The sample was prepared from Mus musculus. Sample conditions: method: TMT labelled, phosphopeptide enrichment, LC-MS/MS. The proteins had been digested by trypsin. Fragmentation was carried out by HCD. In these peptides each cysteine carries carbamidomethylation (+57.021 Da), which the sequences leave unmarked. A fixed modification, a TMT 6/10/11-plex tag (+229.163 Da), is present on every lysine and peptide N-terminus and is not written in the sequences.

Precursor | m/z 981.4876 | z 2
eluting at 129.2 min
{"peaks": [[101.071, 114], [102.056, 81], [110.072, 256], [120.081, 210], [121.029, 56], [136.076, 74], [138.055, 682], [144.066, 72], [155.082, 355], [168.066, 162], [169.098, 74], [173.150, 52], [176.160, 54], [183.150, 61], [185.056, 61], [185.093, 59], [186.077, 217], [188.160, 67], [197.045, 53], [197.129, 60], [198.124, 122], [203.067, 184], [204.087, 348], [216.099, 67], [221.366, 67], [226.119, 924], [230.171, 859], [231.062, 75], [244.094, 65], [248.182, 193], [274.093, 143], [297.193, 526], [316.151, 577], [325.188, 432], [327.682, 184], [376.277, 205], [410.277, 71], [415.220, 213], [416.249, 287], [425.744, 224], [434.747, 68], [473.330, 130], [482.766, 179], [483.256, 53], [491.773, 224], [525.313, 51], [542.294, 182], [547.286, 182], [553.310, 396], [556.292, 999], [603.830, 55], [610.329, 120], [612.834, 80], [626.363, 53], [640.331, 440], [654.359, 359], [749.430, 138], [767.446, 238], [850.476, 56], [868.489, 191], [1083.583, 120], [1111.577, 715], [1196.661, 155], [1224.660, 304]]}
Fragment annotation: 416.249 is b1, 553.310 is b2, 654.359 is b3, 767.446 is b4, 868.489 is b5, 1111.577 is b7, 556.292 is b7^2, 1224.660 is b8, 612.834 is b8^2, 203.067 is y2-H3PO4, 316.151 is y3-H3PO4, 415.220 is y4-H3PO4, 640.331 is y7-H3PO4, 749.430 is b4-H2O, 850.476 is b5-H2O, 547.286 is b7-H2O^2, 603.830 is b8-H2O^2, 525.313 is a2, 626.363 is a3, 1083.583 is a7, 1196.661 is a8, 155.082 is int. PG, 216.099 is int. TN, 226.119 is int. PGA, 244.094 is int. NE, 325.188 is int. PGAV, 102.056 is immonium E, 110.072 is immonium H, 230.171 is intact tag
Leading candidate: WHTLTNELPGAVLS[Phospho]D (confidence 0.99)
Molecular formula: C82[13C]4H134N20[15N]O29P
Mass error: +5.5 ppm
Share of listed intensity explained: 63%
Backbone bonds with an ion: 7 of 14
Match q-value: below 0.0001
Source protein: Double C2-like domain-containing protein beta (Doc2b, P70169)
Position in protein: 398-412
Taxon: Mus musculus